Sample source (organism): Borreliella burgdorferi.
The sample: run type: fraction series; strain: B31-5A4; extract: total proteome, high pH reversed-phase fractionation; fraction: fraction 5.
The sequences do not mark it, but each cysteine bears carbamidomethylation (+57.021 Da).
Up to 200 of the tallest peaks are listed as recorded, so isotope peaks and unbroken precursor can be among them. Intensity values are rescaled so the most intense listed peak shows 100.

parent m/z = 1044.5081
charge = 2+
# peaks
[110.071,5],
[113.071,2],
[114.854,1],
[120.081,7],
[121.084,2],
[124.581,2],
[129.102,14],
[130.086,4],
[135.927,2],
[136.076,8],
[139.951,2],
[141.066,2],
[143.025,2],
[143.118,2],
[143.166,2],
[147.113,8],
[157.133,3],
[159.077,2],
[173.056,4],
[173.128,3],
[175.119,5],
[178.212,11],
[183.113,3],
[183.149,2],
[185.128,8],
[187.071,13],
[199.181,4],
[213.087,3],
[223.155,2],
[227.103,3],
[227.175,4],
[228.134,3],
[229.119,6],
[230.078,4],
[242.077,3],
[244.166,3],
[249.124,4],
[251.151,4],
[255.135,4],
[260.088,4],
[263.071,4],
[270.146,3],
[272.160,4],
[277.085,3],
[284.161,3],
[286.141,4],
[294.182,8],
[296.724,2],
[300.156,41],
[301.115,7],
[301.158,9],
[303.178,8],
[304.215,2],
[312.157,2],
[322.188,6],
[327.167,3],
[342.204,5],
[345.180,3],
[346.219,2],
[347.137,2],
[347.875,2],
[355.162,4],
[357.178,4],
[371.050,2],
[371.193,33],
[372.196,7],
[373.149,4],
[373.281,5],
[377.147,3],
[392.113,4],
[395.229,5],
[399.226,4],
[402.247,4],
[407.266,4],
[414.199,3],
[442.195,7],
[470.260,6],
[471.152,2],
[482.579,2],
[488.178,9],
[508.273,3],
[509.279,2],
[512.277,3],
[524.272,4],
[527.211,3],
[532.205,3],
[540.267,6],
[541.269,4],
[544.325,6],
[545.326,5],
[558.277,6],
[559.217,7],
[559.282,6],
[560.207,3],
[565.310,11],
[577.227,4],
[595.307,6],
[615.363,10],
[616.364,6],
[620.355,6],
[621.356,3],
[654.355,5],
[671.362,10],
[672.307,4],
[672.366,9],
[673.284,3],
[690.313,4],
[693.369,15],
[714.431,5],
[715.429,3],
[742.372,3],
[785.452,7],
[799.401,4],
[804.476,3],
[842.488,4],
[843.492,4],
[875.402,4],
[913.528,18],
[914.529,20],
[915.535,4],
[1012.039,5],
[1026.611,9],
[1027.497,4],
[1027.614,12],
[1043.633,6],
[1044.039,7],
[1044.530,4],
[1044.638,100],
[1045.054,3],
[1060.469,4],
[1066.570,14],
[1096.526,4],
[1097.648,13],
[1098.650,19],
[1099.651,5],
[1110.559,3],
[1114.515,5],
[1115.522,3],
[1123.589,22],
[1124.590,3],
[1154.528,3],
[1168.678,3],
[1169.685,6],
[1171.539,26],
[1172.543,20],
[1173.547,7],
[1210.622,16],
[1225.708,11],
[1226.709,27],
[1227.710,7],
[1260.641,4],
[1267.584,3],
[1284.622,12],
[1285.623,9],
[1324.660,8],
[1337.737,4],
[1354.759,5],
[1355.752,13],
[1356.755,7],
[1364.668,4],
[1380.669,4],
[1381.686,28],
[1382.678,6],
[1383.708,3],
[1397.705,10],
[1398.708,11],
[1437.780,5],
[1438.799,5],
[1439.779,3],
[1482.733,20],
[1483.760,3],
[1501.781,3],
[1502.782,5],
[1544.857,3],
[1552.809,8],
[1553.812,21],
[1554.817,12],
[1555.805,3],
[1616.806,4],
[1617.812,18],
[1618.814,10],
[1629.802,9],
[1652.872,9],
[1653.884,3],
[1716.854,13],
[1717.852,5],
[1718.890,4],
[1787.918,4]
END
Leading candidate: [+42.0106]-ESLSFTGNSGPYIQYVGAR
How sure: 0.99
PTMs: acetylation on the N-terminus
Chemical formula: C93H138N24O31
Monoisotopic mass: 2086.9960 Da
Measured neutral mass: 2087.002 Da
Residues whose order the peaks leave open: E1-S4, P11-I13, G17-A18
What each peak is:
Imm-F	120.081
Imm-Y	136.076
y1	175.119
internal VGA	228.134
y3	303.178
y4	402.247
y5	565.310
y6	693.369
y9	1066.570
y10	1123.589
y10 M+1	1124.590
y11	1210.622
y12	1324.660
y13-NH3	1364.668
y13	1381.686
y13 M+1	1382.678
y14	1482.733
y14 M+1	1483.760
y15	1629.802